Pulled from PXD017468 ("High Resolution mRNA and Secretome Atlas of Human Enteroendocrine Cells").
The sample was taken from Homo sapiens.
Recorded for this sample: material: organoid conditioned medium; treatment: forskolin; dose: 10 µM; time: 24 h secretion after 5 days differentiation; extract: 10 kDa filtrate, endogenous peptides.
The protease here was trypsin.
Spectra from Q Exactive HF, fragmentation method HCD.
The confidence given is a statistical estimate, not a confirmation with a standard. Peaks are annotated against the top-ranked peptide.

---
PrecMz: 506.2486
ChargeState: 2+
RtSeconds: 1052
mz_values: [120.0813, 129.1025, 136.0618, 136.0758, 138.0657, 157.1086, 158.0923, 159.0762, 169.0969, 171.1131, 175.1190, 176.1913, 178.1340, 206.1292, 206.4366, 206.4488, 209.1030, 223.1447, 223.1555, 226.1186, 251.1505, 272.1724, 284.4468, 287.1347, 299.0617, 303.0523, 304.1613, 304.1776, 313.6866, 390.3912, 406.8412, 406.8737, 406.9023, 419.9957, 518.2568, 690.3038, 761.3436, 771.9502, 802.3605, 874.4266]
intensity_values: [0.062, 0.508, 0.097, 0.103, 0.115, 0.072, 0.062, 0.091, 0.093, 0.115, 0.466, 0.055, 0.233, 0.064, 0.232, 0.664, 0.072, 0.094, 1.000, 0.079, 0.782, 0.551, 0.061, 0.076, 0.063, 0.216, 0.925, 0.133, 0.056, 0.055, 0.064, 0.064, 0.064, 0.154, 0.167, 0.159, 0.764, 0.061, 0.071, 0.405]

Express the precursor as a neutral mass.
It is 1010.483 Da, since (m/z − 1.00728) × 2 gives that value.

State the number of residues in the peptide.
9 residues.

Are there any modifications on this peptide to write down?
Nope.

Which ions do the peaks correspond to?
[(157.1086, "y1-H2O"), (158.0923, "y1-NH3"), (175.1190, "y1"), (223.1555, "a2"), (251.1505, "b2"), (287.1347, "y2-NH3"), (304.1613, "y2"), (304.1776, "b3-H2O"), (518.2568, "y4"), (690.3038, "y6"), (761.3436, "y7"), (874.4266, "y8")]

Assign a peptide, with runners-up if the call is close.
HLAGDVDER
Conf.: high

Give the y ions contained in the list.
y1, y2, y4, y6, y7 and y8.